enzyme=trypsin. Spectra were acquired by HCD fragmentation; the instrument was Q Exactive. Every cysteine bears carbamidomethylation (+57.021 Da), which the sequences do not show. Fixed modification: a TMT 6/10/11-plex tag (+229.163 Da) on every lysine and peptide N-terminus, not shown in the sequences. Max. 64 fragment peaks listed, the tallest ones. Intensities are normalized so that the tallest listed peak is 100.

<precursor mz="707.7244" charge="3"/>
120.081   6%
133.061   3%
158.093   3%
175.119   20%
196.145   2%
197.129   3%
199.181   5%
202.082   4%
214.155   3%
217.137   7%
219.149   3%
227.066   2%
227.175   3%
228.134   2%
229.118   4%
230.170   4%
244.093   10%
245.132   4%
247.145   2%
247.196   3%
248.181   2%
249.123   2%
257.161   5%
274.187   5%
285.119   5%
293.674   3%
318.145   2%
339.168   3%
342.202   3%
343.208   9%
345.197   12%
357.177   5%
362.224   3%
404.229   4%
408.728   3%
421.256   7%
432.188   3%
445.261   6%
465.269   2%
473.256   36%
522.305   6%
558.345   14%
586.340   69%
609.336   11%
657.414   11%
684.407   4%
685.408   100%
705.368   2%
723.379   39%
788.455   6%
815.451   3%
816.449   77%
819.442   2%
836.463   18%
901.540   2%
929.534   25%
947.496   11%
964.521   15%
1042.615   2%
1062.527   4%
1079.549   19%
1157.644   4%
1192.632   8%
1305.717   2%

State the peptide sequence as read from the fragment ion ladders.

Neutral mass 2120.151 Da (precursor m/z 707.7244, 3+).

y ions, from the C-terminus, starting at water plus a proton (19.018):
y1 175.119: +156.101 = R
y2 274.187: +99.068 = V
y3 421.256: +147.069 = F
y4 522.305: +101.049 = T
y5 609.336: +87.031 = S
y6 723.379: +114.043 = N
y7 836.463: +113.084 = L/I
y8 964.521: +128.058 = Q
y9 1079.549: +115.028 = D
y10 1192.632: +113.083 = L/I
y11 1305.717: +113.085 = L/I
MH+ minus the last y ion: 815.44 = an unassigned stretch

b ladder from the N-terminus, baseline proton = 1.007:
b1 345.197: +344.190 = D with the terminal +229.16
b2 473.256: +128.059 = Q
b3 586.340: +113.084 = L/I
b4 685.408: +99.068 = V
b5 816.449: +131.041 = M
b6 929.534: +113.085 = L/I
b7 1042.615: +113.081 = L/I
b8 1157.644: +115.029 = D

This spectrum was matched to DQLVMLLDQINSTFVR, which has a computed mass of 2120.150 Da. Telling L from I takes more than these masses.

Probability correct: 99%
Peak labels: {"175.12": "y1", "274.19": "y2", "421.26": "y3", "522.31": "y4", "609.34": "y5", "723.38": "y6", "836.46": "y7", "964.52": "y8", "1079.55": "y9", "1192.63": "y10", "1305.72": "y11", "345.20": "b1", "473.26": "b2", "586.34": "b3", "685.41": "b4", "816.45": "b5", "929.53": "b6", "1042.62": "b7", "1157.64": "b8", "158.09": "y1-NH3", "257.16": "y2-NH3", "404.23": "y3-NH3", "705.37": "y6-H2O", "819.44": "y7-NH3", "947.50": "y8-NH3", "1062.53": "y9-NH3", "445.26": "a2", "558.35": "a3", "657.41": "a4", "788.46": "a5", "901.54": "a6", "199.18": "internal LL-CO", "202.08": "internal NS", "217.14": "internal ML-CO", "219.15": "internal FV-CO", "227.18": "internal LL", "228.13": "internal IN", "229.12": "internal LD", "244.09": "internal DQ", "245.13": "internal ML", "247.15": "internal FV", "249.12": "internal TF", "342.20": "internal LLD", "357.18": "internal LDQ", "120.08": "immonium F", "230.17": "intact tag"}